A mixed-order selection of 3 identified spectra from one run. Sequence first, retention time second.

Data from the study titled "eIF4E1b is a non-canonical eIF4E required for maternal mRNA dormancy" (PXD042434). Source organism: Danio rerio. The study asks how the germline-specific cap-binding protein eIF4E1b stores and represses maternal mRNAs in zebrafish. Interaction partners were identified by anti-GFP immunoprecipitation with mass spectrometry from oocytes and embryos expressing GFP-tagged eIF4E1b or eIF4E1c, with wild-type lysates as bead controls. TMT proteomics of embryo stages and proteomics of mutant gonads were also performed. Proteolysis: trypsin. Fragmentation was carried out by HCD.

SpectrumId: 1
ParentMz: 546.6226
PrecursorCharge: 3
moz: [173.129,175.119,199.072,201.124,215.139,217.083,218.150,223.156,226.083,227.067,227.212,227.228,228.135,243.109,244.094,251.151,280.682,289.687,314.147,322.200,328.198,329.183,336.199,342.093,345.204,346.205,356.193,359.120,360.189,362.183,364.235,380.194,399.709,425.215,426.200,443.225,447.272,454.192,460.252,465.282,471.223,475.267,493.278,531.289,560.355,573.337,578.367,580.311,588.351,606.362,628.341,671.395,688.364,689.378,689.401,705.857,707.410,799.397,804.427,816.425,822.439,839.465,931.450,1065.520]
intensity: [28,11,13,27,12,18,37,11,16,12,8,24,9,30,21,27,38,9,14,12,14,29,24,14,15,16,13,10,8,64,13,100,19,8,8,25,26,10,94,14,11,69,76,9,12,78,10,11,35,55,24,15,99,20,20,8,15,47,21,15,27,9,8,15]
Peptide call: ELHLLTDQDLNQAK (prob. 99%)
Annotated peaks: 218.150: y2 | 346.205: y3 | 460.252: y4 | 573.337: y5 | 688.364: y6 | 816.425: y7 | 931.450: y8 | 380.194: b3 | 493.278: b4 | 606.362: b5 | 707.410: b6 | 822.439: b7 | 1065.520: b9 | 201.124: y2-NH3 | 328.198: y3-H2O | 329.183: y3-NH3 | 443.225: y4-NH3 | 799.397: y7-NH3 | 399.709: y7-H2O 2+ | 362.183: b3-H2O | 475.267: b4-H2O | 588.351: b5-H2O | 689.401: b6-H2O | 345.204: b6-H2O 2+ | 804.427: b7-H2O | 215.139: a2 | 465.282: a4 | 578.367: a5 | 199.072: int(TD-H2O) | 217.083: int(TD) | 223.156: int(LH-CO) | 228.135: int(LN) | 243.109: int(NQ) | 244.094: int(DQ) | 251.151: int(LH) | 314.147: int(NQA) | 356.193: int(LNQ) | 359.120: int(DQD) | 364.235: int(LHL) | 471.223: int(QDLN)
RT: 62.3 min

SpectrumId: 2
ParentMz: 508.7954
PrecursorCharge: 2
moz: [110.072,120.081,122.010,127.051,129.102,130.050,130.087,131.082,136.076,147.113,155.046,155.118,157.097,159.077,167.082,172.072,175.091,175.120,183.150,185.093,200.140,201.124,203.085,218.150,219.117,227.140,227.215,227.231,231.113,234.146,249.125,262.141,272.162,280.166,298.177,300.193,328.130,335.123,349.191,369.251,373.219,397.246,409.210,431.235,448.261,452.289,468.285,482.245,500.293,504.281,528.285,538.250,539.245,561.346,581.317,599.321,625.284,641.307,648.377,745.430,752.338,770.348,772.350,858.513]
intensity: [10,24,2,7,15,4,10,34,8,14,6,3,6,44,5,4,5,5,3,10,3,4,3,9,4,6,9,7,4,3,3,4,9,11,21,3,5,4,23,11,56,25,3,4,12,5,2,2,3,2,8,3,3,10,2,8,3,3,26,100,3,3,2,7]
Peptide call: SALPSLVMAK (prob. 99%)
Annotated peaks: 147.113: y1 | 218.150: y2 | 349.191: y3 | 448.261: y4 | 561.346: y5 | 648.377: y6 | 745.430: y7 | 373.219: y7 2+ | 858.513: y8 | 159.077: b2 | 272.162: b3 | 129.102: y1-H2O | 130.087: y1-NH3 | 200.140: y2-H2O | 201.124: y2-NH3 | 431.235: y4-NH3 | 131.082: a2 | 157.097: int(PS-CO) | 167.082: int(PS-H2O) | 175.091: int(MA-CO) | 185.093: int(PS) | 203.085: int(MA) | 280.166: int(LPS-H2O) | 298.177: int(LPS) | 300.193: int(SLV) | 397.246: int(PSLV) | 528.285: int(PSLVM) | 599.321: int(PSLVMA)
RT: 65.4 min

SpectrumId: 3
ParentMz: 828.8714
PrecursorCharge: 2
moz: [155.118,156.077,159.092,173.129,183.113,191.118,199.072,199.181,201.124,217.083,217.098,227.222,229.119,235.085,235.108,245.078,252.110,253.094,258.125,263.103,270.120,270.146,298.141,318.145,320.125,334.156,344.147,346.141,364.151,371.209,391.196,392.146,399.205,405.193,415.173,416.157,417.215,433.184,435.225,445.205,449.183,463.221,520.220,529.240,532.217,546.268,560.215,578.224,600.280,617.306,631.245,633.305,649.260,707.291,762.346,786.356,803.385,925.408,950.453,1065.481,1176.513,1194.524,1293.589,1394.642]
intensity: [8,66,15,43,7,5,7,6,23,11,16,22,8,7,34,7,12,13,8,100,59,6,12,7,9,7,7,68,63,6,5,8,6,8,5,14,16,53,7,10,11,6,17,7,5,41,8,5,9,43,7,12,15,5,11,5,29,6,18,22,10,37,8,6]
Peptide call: FDTVEDFWALYNH (prob. 99%)
Annotated peaks: 156.077: y1 | 270.120: y2 | 433.184: y3 | 546.268: y4 | 617.306: y5 | 803.385: y6 | 950.453: y7 | 1065.481: y8 | 1194.524: y9 | 1293.589: y10 | 1394.642: y11 | 263.103: b2 | 364.151: b3 | 463.221: b4 | 707.291: b6 | 252.110: y2-H2O | 253.094: y2-NH3 | 415.173: y3-H2O | 416.157: y3-NH3 | 529.240: y4-NH3 | 600.280: y5-NH3 | 786.356: y6-NH3 | 1176.513: y9-H2O | 346.141: b3-H2O | 445.205: b4-H2O | 235.108: a2 | 435.225: a4 | 173.129: int(TV-CO) | 183.113: int(TV-H2O) | 199.072: int(DT-H2O) | 201.124: int(TV) | 217.083: int(DT) | 229.119: int(VE) | 245.078: int(ED) | 258.125: int(WA) | 334.156: int(FW) | 344.147: int(VED) | 371.209: int(WAL) | 391.196: int(LYN) | 392.146: int(EDF) | 405.193: int(FWA) | 449.183: int(DFW) | 520.220: int(DFWA) | 578.224: int(EDFW) | 159.092: imm. W
RT: 122.6 min